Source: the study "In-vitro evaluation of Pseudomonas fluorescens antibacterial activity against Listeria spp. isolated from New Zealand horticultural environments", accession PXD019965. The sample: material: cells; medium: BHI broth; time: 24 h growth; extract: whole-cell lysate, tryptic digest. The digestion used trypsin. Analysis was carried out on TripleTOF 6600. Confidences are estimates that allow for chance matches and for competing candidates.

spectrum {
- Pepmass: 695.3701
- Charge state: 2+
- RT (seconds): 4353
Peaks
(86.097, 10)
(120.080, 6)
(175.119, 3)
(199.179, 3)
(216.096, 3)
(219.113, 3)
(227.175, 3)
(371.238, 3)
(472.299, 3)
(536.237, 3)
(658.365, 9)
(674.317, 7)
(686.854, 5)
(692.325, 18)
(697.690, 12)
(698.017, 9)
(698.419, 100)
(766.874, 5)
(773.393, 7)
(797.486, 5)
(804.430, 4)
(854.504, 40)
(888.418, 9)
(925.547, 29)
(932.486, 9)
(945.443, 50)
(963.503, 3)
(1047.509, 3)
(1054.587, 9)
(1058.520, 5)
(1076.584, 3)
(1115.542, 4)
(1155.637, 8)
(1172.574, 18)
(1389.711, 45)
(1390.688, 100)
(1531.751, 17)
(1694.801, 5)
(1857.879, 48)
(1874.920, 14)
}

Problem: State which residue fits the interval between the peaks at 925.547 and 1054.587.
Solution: The difference is 129.040, which corresponds to glutamate (E), residue mass 129.043.

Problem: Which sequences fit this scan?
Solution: AYTEAGVPELLAR
Estimated confidence: 0.99

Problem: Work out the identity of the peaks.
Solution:
86.097 → imm(L/I)
175.119 → y1
536.237 → b5
674.317 → b7-H2O
686.854 → precursor-NH3 2+
692.325 → b7
698.419 → y6
797.486 → y7
854.504 → y8
925.547 → y9
1054.587 → y10
1155.637 → y11